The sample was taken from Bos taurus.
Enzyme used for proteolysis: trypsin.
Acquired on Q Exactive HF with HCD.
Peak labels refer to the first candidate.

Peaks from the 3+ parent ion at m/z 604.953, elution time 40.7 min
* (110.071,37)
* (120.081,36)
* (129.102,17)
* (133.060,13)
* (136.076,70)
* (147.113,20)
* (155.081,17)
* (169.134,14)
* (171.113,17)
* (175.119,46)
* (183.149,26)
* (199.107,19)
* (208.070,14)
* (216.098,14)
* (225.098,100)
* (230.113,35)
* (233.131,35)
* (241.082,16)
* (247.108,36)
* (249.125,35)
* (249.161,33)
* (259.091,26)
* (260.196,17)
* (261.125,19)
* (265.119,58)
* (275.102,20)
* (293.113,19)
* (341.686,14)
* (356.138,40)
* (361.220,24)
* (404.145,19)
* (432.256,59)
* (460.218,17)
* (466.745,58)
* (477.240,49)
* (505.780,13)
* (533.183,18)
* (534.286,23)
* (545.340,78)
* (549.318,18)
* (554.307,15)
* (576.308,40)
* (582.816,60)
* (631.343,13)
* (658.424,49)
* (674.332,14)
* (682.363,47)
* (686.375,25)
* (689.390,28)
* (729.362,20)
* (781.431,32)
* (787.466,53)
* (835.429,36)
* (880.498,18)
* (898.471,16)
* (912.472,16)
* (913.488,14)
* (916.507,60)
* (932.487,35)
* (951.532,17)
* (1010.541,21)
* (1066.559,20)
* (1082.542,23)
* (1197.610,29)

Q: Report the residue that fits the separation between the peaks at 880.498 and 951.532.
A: The distance between the peaks is 71.034, which fits the residue mass of alanine (A), 71.037.

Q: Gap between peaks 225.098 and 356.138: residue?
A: The spacing comes out at 131.040. That corresponds to methionine (M), residue mass 131.040.

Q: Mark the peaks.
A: y(1) +R at 175.12, y(5) at 682.36, y(5)²⁺ at 341.69, y(6) +V at 781.43, y(7) +V at 880.50, y(8) +A at 951.53, y(9) +D at 1066.56, y(10) +M at 1197.61, y(12)²⁺ +PY at 729.36, b(2) +SH at 225.10, b(3) +M at 356.14, immonium H at 110.07, immonium Y at 136.08

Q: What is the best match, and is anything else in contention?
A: SHMPYMDAVVHEIQR
How sure: 99%
Apparently also in the isolation window: EYEELLASVR [z=2] - b(2) at 293.11, y(3) at 361.22, y(4) at 432.26, y(5) at 545.34, y(6) at 658.42, y(7) at 787.47, y(8) at 916.51